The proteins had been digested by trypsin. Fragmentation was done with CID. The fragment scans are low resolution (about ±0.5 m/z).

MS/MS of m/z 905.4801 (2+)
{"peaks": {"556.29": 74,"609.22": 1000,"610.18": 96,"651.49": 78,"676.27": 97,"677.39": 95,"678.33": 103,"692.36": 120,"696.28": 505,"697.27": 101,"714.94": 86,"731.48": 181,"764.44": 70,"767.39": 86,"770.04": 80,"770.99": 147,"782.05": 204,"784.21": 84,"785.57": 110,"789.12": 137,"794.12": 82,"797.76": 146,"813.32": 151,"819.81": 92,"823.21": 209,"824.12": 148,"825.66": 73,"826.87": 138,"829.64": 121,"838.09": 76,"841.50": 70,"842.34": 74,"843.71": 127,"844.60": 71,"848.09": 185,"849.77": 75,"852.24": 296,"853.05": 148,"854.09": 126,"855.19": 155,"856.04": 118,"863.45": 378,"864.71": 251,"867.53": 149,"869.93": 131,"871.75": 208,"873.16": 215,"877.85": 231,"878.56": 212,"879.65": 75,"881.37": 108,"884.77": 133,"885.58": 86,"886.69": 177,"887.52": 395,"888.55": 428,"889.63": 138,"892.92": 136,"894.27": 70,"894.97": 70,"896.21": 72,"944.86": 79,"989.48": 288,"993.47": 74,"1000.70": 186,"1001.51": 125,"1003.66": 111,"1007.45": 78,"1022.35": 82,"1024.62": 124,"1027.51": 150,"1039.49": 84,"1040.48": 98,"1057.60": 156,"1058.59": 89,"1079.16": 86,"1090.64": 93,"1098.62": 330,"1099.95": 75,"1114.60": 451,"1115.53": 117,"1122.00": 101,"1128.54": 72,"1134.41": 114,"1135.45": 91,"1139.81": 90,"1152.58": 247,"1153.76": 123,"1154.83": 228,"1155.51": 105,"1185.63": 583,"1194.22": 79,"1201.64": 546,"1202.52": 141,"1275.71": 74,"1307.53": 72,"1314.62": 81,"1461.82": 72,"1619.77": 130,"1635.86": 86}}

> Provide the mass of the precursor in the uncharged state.
The neutral mass is 1808.946 Da, from (m/z − 1.00728) × 2.

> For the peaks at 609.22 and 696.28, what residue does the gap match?
gap=87.06; residue=serine (S); residue mass=87.03

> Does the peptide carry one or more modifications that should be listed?
Yes, specifically cyclisation to pyroglutamate on the N-terminus and oxidation on M13.

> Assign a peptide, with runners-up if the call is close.
1. [-17.0265]-QQAANISPEVIQM[+15.9949]LLR (firm, 99%)

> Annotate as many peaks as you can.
[(609.22, "b6"), (1201.64, "y10"), (696.28, "b7"), (1114.60, "y9"), (888.55, "y7"), (1202.52, "y10 13C"), (889.63, "y7 13C"), (1115.53, "y9 13C"), (678.33, "b7-H2O"), (697.27, "b7 13C"), (676.27, "y5"), (610.18, "b6 13C"), (714.94, "y12(2+)"), (1635.86, "b15"), (1314.62, "y11"), (993.47, "a10")]

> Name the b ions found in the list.
b6, b7 and b15.